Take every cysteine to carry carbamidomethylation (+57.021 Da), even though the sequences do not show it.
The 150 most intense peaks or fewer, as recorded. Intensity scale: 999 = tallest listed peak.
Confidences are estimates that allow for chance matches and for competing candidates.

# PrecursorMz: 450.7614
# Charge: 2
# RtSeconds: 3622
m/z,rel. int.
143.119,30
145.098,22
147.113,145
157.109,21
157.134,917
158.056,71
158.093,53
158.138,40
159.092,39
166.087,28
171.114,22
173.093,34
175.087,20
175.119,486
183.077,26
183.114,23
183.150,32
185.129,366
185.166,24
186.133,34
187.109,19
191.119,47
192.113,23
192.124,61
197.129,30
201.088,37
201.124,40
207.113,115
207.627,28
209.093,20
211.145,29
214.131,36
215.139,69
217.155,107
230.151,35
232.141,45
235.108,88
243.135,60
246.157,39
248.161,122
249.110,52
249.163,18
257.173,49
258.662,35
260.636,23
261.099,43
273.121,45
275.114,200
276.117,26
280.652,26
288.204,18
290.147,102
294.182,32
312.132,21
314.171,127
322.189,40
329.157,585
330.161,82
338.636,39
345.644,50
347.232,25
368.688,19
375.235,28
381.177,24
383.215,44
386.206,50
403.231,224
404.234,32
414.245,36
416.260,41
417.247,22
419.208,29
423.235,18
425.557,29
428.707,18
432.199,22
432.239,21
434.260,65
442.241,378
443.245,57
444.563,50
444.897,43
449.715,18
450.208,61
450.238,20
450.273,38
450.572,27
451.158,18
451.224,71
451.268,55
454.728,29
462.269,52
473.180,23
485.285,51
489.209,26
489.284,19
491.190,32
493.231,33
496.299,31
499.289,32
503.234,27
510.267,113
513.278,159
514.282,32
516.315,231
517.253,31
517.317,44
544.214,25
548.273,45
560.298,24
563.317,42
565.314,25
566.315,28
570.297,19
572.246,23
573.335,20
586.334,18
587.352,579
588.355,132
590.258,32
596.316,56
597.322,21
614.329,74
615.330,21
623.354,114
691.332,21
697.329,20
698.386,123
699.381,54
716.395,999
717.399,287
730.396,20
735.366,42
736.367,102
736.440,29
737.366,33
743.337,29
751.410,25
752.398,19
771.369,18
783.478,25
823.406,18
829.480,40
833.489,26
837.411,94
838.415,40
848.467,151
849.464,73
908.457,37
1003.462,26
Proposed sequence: ALEALLDR (0.99)
Modified residues: none; Elemental formula: C39H69N11O13; Calculated mass: 899.5076 Da; Intensity explained: 47%; Bonds covered: 7 of 7; Protein match: Uncharacterized protein (CHLRE_16g657350v5, A8J8I4); Location: 366-373; Species: Chlamydomonas reinhardtii; Observed mass: 899.508 Da; Order not shown by the fragments: none
Assignments:
175.119,y1
290.147,y2
403.231,y3
516.315,y4
258.662,y4^2
587.352,y5
294.182,y5^2
716.395,y6
829.480,y7
185.129,b2
314.171,b3
157.109,y1-18
158.093,y1-17
273.121,y2-17
386.206,y3-17
499.289,y4-17
698.386,y6-18
157.134,a2
173.093,int(EA-28)
183.077,int(EA-18)
201.088,int(EA)
215.139,int(LE-28)
243.135,int(LE)
158.138,a2 13C
186.133,b2 13C
404.234,y3 13C
517.317,y4 13C
588.355,y5 13C
717.399,y6 13C

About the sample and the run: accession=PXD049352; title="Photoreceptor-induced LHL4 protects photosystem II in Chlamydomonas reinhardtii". The sample material stems from Chlamydomonas reinhardtii. Peptides were generated by digestion with trypsin. Tandem mass spectra were obtained on Orbitrap Exploris 480.